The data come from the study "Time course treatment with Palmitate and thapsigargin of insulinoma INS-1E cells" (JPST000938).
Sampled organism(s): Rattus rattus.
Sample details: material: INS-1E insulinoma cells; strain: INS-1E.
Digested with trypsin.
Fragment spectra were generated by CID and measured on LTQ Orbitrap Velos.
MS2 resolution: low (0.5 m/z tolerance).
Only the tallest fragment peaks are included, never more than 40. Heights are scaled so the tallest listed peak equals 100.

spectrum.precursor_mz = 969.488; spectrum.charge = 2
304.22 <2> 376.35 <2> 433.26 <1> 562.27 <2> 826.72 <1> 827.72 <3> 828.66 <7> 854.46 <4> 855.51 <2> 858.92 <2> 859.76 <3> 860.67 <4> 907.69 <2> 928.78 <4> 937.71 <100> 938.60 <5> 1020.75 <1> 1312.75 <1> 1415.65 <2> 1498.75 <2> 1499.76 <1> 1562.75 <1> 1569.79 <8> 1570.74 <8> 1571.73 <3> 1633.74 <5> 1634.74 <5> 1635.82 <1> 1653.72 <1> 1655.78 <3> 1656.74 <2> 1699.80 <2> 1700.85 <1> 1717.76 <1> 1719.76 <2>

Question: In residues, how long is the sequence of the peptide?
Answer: It contains 10 residues.

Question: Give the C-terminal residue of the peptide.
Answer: That is arginine (R).

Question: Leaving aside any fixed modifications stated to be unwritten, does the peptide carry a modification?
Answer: Yes, the peptide carries an iTRAQ 8-plex tag on the N-terminus, oxidation on M2 and an iTRAQ 8-plex tag on K3.

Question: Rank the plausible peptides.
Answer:
* [+304.2054]-AM[+15.9949]K[+304.2054]EYEEEER [near certain]

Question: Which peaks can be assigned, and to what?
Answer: 304.22 -> y2, 433.26 -> y3, 562.27 -> y4, 854.46 -> y6, 937.71 -> b3-18, 855.51 -> y6 13C

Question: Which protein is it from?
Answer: Hsp90 co-chaperone Cdc37 (Cdc37, Q63692, Rattus norvegicus), residues 275 to 284.

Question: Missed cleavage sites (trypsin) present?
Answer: 1 (after K3).

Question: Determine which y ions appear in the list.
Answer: y2, y3, y4 and y6.